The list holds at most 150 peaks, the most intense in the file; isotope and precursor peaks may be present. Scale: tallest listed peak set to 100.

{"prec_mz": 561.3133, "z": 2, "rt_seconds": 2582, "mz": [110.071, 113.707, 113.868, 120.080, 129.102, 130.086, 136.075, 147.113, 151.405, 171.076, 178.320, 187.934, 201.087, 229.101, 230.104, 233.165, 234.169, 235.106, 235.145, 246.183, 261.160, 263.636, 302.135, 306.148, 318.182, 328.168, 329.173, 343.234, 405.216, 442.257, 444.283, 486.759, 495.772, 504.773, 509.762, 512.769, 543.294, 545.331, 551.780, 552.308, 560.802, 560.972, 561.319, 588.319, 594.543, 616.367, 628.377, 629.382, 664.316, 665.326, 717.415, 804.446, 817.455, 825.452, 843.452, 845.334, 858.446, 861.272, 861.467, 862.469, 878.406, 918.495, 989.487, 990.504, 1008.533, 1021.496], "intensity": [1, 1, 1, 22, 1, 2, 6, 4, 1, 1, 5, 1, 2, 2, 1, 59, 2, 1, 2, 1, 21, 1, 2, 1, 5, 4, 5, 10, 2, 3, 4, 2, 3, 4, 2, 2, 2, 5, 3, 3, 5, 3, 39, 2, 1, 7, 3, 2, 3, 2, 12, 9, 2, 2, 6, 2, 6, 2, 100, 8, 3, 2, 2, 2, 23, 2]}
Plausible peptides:
  LFGSTATTPVK (prob. 0.98)
Chemical formula: C51H84N12O16
Explained intensity: 69%
Cleavages seen: 10 of 10
Source protein: Proteophosphoglycan ppg4 (FGENESH: predicted gene_6.331, A0A0K3CF14)
Position in protein: 445-455
Observed mass: 1120.612 Da
Residues whose order the peaks leave open: none
Assignments: 147.113 y1 +K | 246.183 y2 +V | 343.234 y3 +P | 444.283 y4 +T | 545.331 y5 +T | 616.367 y6 +A | 717.415 y7 +T | 804.446 y8 +S | 861.467 y9 +G | 1008.533 y10 +F | 504.773 y10++ | 261.160 b2 +LF | 318.182 b3 +G | 405.216 b4 +S | 129.102 y1-H2O | 130.086 y1-NH3 | 843.452 y9-H2O | 495.772 y10-H2O++ | 233.165 a2 | 552.308 p-H2O++ | 120.080 immonium F | 234.169 a2 isotope | 862.469 y9 isotope

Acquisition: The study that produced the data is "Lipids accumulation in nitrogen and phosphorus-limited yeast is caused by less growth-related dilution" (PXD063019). The study covers Yarrowia lipolytica and Rhodotorula toruloides. Experimental condition: strain: IFO0880; material: cells; method: label-free data-dependent acquisition, Orbitrap Fusion Lumos. Proteins were subjected to digestion with trypsin. Precursor fragmentation: HCD.